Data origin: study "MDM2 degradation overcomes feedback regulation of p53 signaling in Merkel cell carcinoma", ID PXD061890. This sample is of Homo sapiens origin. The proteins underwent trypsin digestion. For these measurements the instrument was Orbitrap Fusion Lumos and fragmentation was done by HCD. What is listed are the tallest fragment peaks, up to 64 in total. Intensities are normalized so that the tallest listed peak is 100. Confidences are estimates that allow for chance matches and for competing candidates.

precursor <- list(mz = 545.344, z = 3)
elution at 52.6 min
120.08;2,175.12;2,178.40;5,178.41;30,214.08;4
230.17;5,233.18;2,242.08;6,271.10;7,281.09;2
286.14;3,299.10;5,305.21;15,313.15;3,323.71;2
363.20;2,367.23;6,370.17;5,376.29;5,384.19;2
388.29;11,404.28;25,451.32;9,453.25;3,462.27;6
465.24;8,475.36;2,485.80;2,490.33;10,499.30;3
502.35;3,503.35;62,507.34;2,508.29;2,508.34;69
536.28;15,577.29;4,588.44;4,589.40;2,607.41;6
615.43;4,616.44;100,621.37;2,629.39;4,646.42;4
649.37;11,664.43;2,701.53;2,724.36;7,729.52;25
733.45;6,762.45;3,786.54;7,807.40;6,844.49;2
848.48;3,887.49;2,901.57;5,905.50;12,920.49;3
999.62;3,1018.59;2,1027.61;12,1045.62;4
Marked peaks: no assignments
Putative peptide: none found
Measured neutral mass: 1633.010 Da